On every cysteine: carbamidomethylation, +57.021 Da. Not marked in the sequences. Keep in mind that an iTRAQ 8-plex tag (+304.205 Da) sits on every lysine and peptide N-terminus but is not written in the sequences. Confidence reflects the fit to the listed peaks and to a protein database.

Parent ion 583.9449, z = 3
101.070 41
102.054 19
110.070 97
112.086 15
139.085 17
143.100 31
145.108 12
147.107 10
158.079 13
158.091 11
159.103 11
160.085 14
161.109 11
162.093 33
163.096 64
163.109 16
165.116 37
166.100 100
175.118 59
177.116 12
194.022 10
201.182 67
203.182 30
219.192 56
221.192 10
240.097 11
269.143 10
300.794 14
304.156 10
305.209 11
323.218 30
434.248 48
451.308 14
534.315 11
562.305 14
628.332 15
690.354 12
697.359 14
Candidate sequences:
1) EQQQHS[Phospho]PINER (0.99)
Molecular formula: C62[13C]7H113N23[15N]O27P | Monoisotopic mass: 1748.8150 Da | Precursor error: -1.2 ppm
Assignments: [(110.070, "imm(H)"), (175.118, "y1"), (434.248, "b1"), (101.070, "imm(Q)"), (102.054, "imm(E)"), (112.086, "imm(R-NH3)"), (628.332, "y5"), (562.305, "b2"), (158.091, "y1-NH3"), (534.315, "a2"), (305.209, "intact tag"), (304.156, "y2")]

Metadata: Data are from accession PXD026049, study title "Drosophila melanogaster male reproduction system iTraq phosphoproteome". The sample was prepared from Drosophila melanogaster. The study asks how Wolbachia (wMel) infection changes the phosphoproteome of the male reproductive system of Drosophila melanogaster, in relation to spermatogenesis. Male reproductive systems from Wolbachia-infected flies and uninfected (Wolbachia-free) flies were compared in three biological replicates each using iTRAQ labelling and phosphopeptide enrichment. Sample details: material: male reproductive system (testis, accessory gland, ejaculatory duct, ejaculatory bulb); extract: TiO2 phosphopeptide enrichment; mixed conditions: Wolbachia wMel-infected and uninfected males, 3 replicates each. The enzyme used for digestion was trypsin. Acquisition: HCD on Q Exactive HF.